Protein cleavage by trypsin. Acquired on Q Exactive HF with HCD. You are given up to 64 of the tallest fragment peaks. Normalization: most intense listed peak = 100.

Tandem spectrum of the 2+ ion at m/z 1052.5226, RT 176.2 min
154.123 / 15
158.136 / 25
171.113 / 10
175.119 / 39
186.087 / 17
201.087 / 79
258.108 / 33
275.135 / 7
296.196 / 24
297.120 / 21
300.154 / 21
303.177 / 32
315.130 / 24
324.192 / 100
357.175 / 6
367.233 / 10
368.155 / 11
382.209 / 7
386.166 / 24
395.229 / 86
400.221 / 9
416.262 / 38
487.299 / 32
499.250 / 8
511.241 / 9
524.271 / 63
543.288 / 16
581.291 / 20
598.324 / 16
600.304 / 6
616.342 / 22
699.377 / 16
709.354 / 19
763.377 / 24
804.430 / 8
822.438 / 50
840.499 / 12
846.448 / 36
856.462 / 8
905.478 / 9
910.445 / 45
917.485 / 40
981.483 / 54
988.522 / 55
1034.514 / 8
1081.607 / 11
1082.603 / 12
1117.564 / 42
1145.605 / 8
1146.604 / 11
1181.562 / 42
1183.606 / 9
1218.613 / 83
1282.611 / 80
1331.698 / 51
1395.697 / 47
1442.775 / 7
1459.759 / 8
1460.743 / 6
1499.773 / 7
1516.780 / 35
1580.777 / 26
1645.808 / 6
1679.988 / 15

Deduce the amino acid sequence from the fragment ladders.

The neutral mass is 2103.031 Da for the 2+ precursor at m/z 1052.5226.

Beginning at water plus a proton (19.018), read the y ions from the C-terminus:
y1 175.119: +156.101 = R
y2 303.177: +128.058 = Q
y3 416.262: +113.085 = L/I
y4 487.299: +71.037 = A
y5 616.342: +129.043 = E
y6 763.377: +147.035 = M(+15.99)
y7 910.445: +147.068 = F
y8 981.483: +71.038 = A
y10 1181.562: +200.079 = maybe A + E, or C + P; order not shown
y11 1282.611: +101.049 = T
y12 1395.697: +113.086 = L/I
y14 1580.777: +185.080 = maybe A + N, or G + Q; order not shown
MH+ exceeds the last y ion by 523.26, corresponding to a gap of unknown composition

With a proton (1.007) as the starting point, the b ladder from the N-terminus reads:
b? 324.192: +323.185 = a gap of unknown composition
b? 395.229: +71.037 = A
b? 524.271: +129.042 = E
b? 581.291: +57.020 = G
b? 709.354: +128.063 = Q
b? 822.438: +113.084 = L/I

Result: [323.185]AEGQLT[200.079]AFM(+15.99)EALQR, incomplete where a mass is shown. Read L as L or I.

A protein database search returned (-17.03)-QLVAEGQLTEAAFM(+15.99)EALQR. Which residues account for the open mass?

The gap of 323.185 is (-17.03)-QLV, calculated 323.185.
The gap of 200.079 is EA, calculated 200.080.
Calculated mass 2103.031 Da; observed 2103.031 Da.

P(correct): 99%
Explained peaks: internal VA (171.113), y1 (175.119), internal GQ (186.087), internal AE (201.087), internal AEG (258.108), a3 (296.196), internal EGQ-H2O (297.120), internal VAE (300.154), y2 (303.177), internal EGQ (315.130), b3 (324.192), internal VAEG (357.175), a4 (367.233), internal AEGQ (386.166), b4 (395.229), internal GQLT (400.221), y3 (416.262), y4 (487.299), b5 (524.271), b6 (581.291), y5 (616.342), y6-CH4SO (699.377), b7 (709.354), y6 (763.377), b8-H2O (804.430), b8 (822.438), y7-CH4SO (846.448), b9-H2O (905.478), y7 (910.445), y8-CH4SO (917.485), y8 (981.483), y9-CH4SO (988.522), b10-H2O (1034.514), y10-CH4SO (1117.564), y10 (1181.562), y11-CH4SO (1218.613), y11 (1282.611), y12-CH4SO (1331.698), y12 (1395.697), y13-CH4SO (1459.759), y14-CH4SO (1516.780), y14 (1580.777), y15-CH4SO (1645.808)